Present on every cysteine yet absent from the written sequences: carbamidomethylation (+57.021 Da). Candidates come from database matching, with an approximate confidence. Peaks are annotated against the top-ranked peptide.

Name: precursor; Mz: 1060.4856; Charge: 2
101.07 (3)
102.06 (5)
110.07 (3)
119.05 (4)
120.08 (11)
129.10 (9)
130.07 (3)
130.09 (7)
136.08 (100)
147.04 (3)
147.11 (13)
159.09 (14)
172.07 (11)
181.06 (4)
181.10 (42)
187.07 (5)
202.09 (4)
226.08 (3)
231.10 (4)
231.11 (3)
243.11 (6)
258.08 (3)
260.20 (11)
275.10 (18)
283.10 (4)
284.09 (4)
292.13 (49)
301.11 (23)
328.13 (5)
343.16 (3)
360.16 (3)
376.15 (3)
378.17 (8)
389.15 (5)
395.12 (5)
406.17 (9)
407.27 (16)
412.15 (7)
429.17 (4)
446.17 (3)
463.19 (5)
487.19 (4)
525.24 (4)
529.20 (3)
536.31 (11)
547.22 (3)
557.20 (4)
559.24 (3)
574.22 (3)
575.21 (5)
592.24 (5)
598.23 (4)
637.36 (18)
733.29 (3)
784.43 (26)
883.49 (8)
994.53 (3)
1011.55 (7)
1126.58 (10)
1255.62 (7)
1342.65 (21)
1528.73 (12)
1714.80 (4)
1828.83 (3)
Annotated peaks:
* 147.11 = y1 +K
* 260.20 = y2 +L
* 407.27 = y3 +F
* 536.31 = y4 +E
* 637.36 = y5 +T
* 784.43 = y6 +F
* 883.49 = y7 +V
* 1011.55 = y8 +Q
* 1126.58 = y9 +D
* 1255.62 = y10 +E
* 1342.65 = y11 +S
* 1528.73 = y12 +W
* 1714.80 = y14 +GE
* 1828.83 = y15 +N
* 292.13 = b2 +YQ
* 406.17 = b3 +N
* 463.19 = b4 +G
* 592.24 = b5 +E
* 129.10 = y1-18
* 130.09 = y1-17
* 994.53 = y8-17
* 275.10 = b2-17
* 389.15 = b3-17
* 446.17 = b4-17
* 574.22 = b5-18
* 575.21 = b5-17
* 172.07 = internal NG
* 187.07 = internal GE
* 231.10 = internal TE
* 243.11 = internal QN
* 283.10 = internal NGE-18
* 301.11 = internal NGE
* 343.16 = internal DQV
* 360.16 = internal FTE-18
* 378.17 = internal FTE
* 429.17 = internal QNGE
* 487.19 = internal NGEW
* 525.24 = internal FTEF
* 101.07 = imm(Q)
* 102.06 = imm(E)
* 120.08 = imm(F)
* 136.08 = imm(Y)
* 159.09 = imm(W)
Hits:
* YQNGEWSEDQVFTEFLK (confidence 99%)
Mods: none | Elemental formula: C97H134N22O32 | Theoretical neutral mass: 2118.9535 Da | Share of listed intensity explained: 81% | Bond coverage: 15 of 16 | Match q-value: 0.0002 | Neutral mass: 2118.957 Da

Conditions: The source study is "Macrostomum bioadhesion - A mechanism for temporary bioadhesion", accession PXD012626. The material is from Macrostomum lignano. Conditions of this sample: strain: DV1; material: tail tissue; extract: deglycosylated. The protease here was trypsin. Data were collected with HCD fragmentation on Q Exactive.